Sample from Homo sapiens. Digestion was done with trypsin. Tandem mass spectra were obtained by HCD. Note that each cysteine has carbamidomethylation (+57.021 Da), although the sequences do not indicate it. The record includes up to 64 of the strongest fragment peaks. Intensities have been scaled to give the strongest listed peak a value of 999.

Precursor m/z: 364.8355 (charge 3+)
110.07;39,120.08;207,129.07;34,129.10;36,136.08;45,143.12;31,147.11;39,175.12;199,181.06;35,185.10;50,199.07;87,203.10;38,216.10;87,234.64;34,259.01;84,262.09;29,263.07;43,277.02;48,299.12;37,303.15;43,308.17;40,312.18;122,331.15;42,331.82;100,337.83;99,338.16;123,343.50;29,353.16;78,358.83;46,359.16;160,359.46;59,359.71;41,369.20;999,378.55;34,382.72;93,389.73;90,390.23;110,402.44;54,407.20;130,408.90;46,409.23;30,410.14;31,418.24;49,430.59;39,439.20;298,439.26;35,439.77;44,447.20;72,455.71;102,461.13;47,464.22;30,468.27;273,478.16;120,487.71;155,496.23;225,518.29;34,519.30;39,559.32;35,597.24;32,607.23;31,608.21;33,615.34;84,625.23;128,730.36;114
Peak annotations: 175.12 (y(1) +R) | 312.18 (y(2) +H) | 369.20 (y(3) +G) | 185.10 (y(3) 2+) | 468.27 (y(4) +V) | 234.64 (y(4) 2+) | 615.34 (y(5) +F) | 308.17 (y(5) 2+) | 730.36 (y(6) +D) | 439.20 (y(7) 2+ +M[Oxidation]) | 496.23 (y(8) 2+ +N) | 331.15 (y(8) 3+) | 216.10 (b(2) +TN) | 478.16 (b(4) +M[Oxidation]D) | 625.23 (b(5) +F) | 407.20 (y(7)-CH4SO 2+) | 464.22 (y(8)-CH4SO 2+) | 487.71 (y(8)-NH3 2+) | 199.07 (b(2)-NH3) | 461.13 (b(4)-NH3) | 608.21 (b(5)-NH3) | 597.24 (a(5)) | 343.50 (precursor-CH4SO 3+) | 358.83 (precursor-H2O 3+) | 359.16 (precursor-NH3 3+) | 262.09 (NM[Oxidation] internal) | 263.07 (M[Oxidation]D internal) | 410.14 (M[Oxidation]DF internal) | 110.07 (immonium H) | 120.08 (immonium F)
Interpretation: TNM[Oxidation]DFVGHR
Est. probability: 0.99
PTMs: oxidation on M3; Formula: C45H69N15O15S; Calculated mass: 1091.4818 Da; Matched intensity: 67%; Bonds covered: 8 of 8; Measured neutral mass: 1091.485 Da; Order not shown by the fragments: none